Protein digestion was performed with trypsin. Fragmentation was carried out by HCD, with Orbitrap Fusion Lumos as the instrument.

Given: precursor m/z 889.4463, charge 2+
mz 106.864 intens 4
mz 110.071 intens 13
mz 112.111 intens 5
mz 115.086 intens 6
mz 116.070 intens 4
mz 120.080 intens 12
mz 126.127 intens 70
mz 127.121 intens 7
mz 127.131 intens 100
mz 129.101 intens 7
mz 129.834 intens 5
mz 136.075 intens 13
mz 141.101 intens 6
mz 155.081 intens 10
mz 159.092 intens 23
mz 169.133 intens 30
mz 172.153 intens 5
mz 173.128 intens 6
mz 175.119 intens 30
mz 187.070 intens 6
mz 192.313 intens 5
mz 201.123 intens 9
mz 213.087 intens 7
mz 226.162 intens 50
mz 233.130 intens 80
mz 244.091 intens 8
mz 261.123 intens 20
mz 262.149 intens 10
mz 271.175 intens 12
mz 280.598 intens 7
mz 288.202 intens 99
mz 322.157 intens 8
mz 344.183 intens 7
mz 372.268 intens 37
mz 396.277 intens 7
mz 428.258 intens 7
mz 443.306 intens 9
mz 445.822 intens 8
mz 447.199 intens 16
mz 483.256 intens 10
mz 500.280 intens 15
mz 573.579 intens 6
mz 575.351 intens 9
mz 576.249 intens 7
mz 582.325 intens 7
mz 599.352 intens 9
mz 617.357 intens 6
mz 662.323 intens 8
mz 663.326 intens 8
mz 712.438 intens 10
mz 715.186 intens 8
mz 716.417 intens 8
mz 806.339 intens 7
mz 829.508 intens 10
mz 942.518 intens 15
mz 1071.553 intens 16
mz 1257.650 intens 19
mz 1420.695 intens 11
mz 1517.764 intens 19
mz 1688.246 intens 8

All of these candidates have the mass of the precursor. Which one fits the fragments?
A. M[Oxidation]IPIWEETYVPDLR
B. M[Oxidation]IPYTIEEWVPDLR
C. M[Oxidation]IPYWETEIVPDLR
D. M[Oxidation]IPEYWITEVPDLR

Candidate C. A count of matched b and y ions gives 7 for A, 8 for B, 11 for C and 8 for D.

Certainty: 99%
Peak annotations:
- y1, 175.119
- y2, 288.202
- y4, 500.280
- y5, 599.352
- y6, 712.438
- y8, 942.518
- y9, 1071.553
- y10, 1257.650
- y11, 1420.695
- y12, 1517.764
- b2, 261.123
- y2-NH3, 271.175
- y4-NH3, 483.256
- y5-NH3, 582.325
- a2, 233.130
- int. PD, 213.087
- int. TEI, 344.183
- int. PYW, 447.199
- int. PYWETE, 806.339
- Y immonium, 136.075
- W immonium, 159.092